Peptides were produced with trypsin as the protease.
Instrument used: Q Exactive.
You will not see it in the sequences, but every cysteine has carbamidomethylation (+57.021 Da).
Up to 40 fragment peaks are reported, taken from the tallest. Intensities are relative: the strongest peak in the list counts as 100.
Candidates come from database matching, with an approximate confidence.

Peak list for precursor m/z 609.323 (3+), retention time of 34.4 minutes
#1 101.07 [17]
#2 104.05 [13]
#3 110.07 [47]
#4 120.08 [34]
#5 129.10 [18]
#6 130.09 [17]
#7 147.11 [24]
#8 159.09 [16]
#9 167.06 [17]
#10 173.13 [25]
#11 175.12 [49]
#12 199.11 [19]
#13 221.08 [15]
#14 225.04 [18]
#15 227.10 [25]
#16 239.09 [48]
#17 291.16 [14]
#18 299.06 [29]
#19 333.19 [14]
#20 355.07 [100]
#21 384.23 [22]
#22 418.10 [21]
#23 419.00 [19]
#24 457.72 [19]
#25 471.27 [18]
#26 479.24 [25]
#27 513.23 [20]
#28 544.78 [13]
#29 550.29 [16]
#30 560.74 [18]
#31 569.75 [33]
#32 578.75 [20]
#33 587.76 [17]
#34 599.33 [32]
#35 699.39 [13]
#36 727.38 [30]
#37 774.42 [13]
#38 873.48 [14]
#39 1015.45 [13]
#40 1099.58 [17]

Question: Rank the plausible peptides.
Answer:
1) RLNSQQPEVAEQLWK (prob. 0.99)

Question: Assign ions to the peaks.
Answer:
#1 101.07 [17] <Imm-Q>
#2 104.05 [13] <?>
#3 110.07 [47] <?>
#4 120.08 [34] <?>
#5 129.10 [18] <y1-H2O+>
#6 130.09 [17] <y1-NH3+>
#7 147.11 [24] <y1+>
#8 159.09 [16] <Imm-W>
#9 167.06 [17] <?>
#10 173.13 [25] <?>
#11 175.12 [49] <?>
#12 199.11 [19] <?>
#13 221.08 [15] <?>
#14 225.04 [18] <?>
#15 227.10 [25] <?>
#16 239.09 [48] <?>
#17 291.16 [14] <b5-H2O++>
#18 299.06 [29] <?>
#19 333.19 [14] <y2+>
#20 355.07 [100] <?>
#21 384.23 [22] <b3+>
#22 418.10 [21] <?>
#23 419.00 [19] <?>
#24 457.72 [19] <?>
#25 471.27 [18] <b4+>
#26 479.24 [25] <?>
#27 513.23 [20] <?>
#28 544.78 [13] <?>
#29 550.29 [16] <y9++>
#30 560.74 [18] <?>
#31 569.75 [33] <?>
#32 578.75 [20] <?>
#33 587.76 [17] <?>
#34 599.33 [32] <b5+>
#35 699.39 [13] <a6+>
#36 727.38 [30] <b6+>
#37 774.42 [13] <y6+>
#38 873.48 [14] <y7+>
#39 1015.45 [13] <?>
#40 1099.58 [17] <y9+>

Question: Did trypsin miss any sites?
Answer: No cut occurred after R1, so the count is 1.